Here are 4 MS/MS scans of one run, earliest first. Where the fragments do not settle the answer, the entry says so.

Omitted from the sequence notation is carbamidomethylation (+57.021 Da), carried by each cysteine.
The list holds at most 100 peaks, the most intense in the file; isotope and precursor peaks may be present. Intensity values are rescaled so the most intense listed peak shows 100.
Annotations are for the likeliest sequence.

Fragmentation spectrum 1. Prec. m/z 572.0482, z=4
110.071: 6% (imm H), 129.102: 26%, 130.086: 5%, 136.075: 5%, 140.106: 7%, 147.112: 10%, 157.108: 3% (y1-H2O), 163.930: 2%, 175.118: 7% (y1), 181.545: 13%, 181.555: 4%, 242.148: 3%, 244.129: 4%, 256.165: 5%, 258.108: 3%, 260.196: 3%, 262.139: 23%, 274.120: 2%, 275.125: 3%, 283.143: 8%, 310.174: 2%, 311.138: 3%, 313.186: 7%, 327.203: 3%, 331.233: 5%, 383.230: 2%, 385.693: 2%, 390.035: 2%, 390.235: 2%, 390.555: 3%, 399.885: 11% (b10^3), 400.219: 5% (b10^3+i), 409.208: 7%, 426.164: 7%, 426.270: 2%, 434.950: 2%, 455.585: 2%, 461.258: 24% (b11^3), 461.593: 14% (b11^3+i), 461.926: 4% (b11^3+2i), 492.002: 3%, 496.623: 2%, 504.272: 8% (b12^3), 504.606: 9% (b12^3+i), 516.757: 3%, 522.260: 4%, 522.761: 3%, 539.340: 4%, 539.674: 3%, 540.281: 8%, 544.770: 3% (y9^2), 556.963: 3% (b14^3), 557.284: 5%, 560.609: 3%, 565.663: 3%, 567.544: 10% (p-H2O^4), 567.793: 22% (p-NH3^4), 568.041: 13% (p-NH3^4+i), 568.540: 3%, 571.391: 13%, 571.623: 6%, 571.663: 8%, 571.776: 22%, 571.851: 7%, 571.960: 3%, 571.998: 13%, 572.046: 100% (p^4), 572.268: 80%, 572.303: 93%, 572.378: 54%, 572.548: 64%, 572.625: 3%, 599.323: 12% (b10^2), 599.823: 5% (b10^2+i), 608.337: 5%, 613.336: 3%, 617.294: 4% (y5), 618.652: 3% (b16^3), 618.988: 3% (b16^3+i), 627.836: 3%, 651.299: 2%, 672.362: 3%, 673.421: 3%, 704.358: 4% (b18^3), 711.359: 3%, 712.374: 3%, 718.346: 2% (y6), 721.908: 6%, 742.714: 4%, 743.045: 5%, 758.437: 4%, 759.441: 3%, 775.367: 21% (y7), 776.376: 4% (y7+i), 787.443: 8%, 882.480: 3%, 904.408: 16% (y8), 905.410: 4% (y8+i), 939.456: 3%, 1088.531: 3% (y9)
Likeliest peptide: RPRPPCAKPHK(prop)EGTGQQER
Reliability: possible, 40%
Also possible: nothing close

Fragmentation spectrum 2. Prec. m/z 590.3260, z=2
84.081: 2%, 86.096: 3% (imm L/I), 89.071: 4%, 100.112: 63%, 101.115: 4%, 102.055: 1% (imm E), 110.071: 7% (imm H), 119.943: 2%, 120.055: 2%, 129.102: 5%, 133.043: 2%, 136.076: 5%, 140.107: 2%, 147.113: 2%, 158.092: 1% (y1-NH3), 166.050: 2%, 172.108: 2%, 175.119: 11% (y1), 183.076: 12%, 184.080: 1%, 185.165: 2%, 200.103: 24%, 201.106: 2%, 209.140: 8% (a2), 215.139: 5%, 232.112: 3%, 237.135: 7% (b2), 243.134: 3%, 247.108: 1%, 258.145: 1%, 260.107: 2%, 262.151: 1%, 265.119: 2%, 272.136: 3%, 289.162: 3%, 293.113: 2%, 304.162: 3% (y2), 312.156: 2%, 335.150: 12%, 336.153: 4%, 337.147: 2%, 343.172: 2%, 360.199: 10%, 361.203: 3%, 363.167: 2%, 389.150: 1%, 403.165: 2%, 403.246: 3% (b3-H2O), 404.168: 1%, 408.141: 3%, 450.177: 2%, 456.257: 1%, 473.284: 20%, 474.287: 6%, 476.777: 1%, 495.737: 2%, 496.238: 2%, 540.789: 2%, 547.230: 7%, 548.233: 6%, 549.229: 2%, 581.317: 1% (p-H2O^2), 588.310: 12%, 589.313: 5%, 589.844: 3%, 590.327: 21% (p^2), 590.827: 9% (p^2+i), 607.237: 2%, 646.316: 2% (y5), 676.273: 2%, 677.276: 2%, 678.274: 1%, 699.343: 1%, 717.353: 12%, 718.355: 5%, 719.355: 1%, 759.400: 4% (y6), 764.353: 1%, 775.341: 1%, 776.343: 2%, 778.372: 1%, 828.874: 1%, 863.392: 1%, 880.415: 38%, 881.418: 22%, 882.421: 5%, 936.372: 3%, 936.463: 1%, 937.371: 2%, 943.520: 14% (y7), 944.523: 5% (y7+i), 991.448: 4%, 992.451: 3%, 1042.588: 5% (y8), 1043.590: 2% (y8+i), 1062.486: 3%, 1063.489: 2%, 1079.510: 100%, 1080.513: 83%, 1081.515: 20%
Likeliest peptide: HVK(prop)LNVEER
Reliability: possible, 40%
Also possible: nothing close

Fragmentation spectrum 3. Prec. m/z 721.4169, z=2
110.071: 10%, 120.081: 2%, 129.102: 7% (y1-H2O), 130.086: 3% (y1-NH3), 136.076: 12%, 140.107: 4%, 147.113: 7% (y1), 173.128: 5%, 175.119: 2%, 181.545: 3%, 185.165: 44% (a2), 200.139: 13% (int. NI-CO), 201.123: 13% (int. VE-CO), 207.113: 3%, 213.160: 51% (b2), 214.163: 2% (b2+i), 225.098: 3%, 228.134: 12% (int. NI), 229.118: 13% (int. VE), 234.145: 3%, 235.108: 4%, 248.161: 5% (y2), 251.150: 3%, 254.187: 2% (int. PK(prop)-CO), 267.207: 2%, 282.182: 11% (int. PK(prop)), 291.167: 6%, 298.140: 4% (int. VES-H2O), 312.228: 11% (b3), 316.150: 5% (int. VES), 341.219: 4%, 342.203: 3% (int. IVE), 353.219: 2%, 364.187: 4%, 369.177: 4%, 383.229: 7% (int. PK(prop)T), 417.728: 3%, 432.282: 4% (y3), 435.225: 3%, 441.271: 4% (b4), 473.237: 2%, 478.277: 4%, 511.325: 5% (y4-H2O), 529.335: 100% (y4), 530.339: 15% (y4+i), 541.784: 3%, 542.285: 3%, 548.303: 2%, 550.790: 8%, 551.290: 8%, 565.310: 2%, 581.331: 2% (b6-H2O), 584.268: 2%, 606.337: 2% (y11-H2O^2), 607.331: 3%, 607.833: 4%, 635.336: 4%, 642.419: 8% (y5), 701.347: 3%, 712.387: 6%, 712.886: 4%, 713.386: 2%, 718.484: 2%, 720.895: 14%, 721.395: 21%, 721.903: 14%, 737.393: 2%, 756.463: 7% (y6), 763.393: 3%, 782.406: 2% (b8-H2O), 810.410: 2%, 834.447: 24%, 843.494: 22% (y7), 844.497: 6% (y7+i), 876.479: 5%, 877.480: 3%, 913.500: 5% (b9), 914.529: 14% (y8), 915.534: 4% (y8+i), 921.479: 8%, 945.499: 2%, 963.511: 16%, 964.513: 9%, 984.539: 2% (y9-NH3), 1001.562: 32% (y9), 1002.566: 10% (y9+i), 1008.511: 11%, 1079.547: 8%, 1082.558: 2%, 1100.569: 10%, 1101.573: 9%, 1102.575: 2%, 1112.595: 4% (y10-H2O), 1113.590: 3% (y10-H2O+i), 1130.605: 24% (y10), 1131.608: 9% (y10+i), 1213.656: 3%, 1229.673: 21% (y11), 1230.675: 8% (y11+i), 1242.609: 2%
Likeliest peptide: VIVESASNIPK(prop)TK
Reliability: probable, 90%
Also possible: nothing close

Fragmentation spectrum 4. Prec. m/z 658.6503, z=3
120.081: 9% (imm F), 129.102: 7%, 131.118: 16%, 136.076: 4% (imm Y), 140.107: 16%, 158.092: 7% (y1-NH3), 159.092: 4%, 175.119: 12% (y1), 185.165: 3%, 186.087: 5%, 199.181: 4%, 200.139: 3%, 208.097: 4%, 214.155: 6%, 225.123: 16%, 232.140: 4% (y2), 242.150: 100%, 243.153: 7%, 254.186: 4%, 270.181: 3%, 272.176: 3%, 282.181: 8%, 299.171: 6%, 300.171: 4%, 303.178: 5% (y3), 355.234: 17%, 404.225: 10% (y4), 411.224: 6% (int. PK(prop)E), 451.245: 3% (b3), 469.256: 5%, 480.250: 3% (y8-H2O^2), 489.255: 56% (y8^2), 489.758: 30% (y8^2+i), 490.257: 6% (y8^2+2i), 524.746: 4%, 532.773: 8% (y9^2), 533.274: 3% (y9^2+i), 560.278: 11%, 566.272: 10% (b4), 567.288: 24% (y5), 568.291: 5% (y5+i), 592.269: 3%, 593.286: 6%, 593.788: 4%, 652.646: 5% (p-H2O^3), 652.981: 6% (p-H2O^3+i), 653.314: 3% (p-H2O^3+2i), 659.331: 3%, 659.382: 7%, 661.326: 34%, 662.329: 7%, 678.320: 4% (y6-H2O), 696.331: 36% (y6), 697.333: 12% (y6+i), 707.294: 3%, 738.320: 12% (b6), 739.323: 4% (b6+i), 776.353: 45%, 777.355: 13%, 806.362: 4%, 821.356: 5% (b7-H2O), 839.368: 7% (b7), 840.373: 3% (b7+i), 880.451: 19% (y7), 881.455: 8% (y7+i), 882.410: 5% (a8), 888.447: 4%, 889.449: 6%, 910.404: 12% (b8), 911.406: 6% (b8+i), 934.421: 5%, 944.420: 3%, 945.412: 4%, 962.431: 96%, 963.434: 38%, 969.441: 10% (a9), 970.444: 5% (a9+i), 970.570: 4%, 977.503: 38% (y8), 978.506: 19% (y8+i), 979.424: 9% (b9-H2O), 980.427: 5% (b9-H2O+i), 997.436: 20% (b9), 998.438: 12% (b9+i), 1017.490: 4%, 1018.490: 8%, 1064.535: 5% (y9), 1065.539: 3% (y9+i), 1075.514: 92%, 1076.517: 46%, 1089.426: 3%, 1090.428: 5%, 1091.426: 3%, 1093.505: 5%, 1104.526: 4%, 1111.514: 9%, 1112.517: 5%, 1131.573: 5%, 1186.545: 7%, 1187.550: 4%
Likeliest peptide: FFRN(deam)GDTASPK(prop)EYTAGR
Reliability: probable, 90%
Also possible: nothing close

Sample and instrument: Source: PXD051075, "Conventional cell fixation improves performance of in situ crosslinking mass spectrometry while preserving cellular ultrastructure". Organisms in this study: Escherichia coli and Homo sapiens. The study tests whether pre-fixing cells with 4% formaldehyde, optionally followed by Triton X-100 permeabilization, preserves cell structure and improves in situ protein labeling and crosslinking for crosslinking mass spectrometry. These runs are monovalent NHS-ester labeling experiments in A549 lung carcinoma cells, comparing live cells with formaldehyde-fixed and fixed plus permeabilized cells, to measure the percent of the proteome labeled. Experimental condition: strain: A549; material: cells; treatment: no fixation; dose: 1 mM labeling reagent; time: 30 min labeling; medium: Ham's F-12K with 10% FBS. Proteins were proteolysed with trypsin. Instrument: Orbitrap Eclipse, HCD.